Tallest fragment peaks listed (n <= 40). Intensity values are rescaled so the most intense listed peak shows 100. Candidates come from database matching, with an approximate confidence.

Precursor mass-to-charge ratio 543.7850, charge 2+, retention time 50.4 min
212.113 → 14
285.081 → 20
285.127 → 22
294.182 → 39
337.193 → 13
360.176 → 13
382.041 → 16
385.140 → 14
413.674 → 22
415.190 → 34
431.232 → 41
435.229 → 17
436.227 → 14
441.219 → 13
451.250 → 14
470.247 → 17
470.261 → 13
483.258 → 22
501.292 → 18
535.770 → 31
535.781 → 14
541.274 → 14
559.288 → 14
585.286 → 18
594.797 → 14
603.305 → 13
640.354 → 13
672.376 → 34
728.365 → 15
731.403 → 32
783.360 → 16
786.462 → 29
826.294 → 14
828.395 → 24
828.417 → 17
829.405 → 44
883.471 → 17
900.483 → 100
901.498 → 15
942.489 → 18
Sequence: WDLLQHFK
Chance of being right: 98%
Elemental formula: C53H75N13O12
Precursor error: -9.5 ppm
Intensity explained: 32%
Observed mass: 1085.555 Da
Order not shown by the fragments: D2-L3, F7-K8
Ion assignments:
* 294.182 = y2 +FK
* 431.232 = y3 +H
* 559.288 = y4 +Q
* 672.376 = y5 +L
* 900.483 = y7 +DL
* 415.190 = b3 +WDL
* 883.471 = y7-NH3

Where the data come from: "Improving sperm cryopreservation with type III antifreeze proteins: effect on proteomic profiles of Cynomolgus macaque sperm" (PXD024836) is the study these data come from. Sample conditions: organism: Macaca fascicularis; material: sperm. Proteolytic enzyme: trypsin. Measurements were performed with timsTOF Pro as the instrument.